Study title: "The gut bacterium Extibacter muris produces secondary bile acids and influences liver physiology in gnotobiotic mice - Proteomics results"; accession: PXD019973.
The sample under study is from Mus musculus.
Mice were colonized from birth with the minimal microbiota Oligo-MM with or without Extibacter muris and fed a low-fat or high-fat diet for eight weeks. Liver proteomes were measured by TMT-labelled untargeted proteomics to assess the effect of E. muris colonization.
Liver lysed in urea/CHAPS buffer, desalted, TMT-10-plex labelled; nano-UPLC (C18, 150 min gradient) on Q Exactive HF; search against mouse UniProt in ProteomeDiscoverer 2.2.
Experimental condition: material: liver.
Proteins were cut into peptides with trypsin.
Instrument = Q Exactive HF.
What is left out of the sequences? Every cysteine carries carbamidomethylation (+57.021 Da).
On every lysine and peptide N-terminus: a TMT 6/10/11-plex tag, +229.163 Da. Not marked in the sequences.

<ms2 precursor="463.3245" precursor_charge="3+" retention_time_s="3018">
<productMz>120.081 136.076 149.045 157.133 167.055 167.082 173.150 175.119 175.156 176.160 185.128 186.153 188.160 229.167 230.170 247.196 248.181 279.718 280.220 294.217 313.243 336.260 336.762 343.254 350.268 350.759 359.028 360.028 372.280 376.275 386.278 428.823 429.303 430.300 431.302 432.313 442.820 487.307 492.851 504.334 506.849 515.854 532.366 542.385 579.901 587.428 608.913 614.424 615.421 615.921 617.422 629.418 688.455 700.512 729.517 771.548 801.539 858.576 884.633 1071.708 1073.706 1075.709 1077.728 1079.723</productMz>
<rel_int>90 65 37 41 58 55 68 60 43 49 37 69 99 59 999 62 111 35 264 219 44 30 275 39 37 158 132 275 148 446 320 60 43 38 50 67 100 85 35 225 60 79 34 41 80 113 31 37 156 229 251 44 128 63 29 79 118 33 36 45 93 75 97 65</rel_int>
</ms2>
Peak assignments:
- y1+, 376.275
- y3+, 504.334
- y4+, 617.422
- b3+, 771.548
- b3++, 386.278
- b4+, 884.633
- b4++, 442.820
- b6++, 506.849
- y2-H2O+, 429.303
- y3-NH3+, 487.307
- tag ion, 230.170
Peptide call: ALKLGAK
Chance of being right: 0.65
Observed mass: 1386.952 Da